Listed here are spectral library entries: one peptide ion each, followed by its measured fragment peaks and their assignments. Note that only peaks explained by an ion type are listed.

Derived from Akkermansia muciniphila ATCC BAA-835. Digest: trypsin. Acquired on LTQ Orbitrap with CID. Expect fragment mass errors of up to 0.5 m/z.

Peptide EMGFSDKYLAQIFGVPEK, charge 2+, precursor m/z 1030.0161
BEGIN PEAKS
373.08[43] "y3"
374.25[5] "y3 isotope"
510.95[6] "y5-H2O"
529.21[11] "y5"
676.33[18] "y6"
696.80[6] "y12^2+"
900.03[21] "y16^2+"
917.35[17] "y8"
940.30[13] "b8-H2O"
958.39[13] "b8"
965.50[21] "y17^2+"
988.40[27] "y9"
989.47[16] "y9 isotope"
1020.84[76] "p-H2O^2+"
1053.28[11] "b9-H2O"
1071.41[12] "b9"
1072.37[9] "b9 isotope"
1101.61[33] "y10"
1102.68[8] "y10 isotope"
1142.32[12] "b10"
1143.42[5] "b10 isotope"
1252.27[7] "b11-H2O"
1264.46[34] "y11"
1265.47[15] "y11 isotope"
1383.33[13] "b12"
1507.53[10] "y13"
1512.41[8] "b13-H2O"
1530.38[9] "b13"
1531.51[8] "b13 isotope"
1587.37[7] "b14"
1686.40[100] "b15"
1687.42[96] "b15 isotope"
END PEAKS
Reliability: 99%

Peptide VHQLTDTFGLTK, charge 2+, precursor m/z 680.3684
BEGIN PEAKS
218.91[3] "b2-H2O"
237.03[30] "b2"
347.16[3] "b3-H2O"
361.25[3] "y3"
365.27[22] "b3"
418.38[3] "y4"
478.11[9] "b4"
565.14[3] "y5"
579.28[5] "b5"
630.77[35] "y11^2+"
671.03[57] "p-H2O^2+"
694.17[6] "b6"
781.33[11] "y7"
882.30[35] "y8"
883.29[5] "y8 isotope"
995.29[52] "y9"
996.40[10] "y9 isotope"
999.34[4] "b9"
1105.48[13] "y10-H2O"
1106.40[29] "y10-NH3"
1107.33[8] "y10-NH3 isotope"
1112.38[15] "b10"
1113.24[5] "b10 isotope"
1123.54[100] "y10"
1124.55[16] "y10 isotope"
1195.49[4] "b11-H2O"
1213.34[4] "b11"
END PEAKS
Reliability: 99%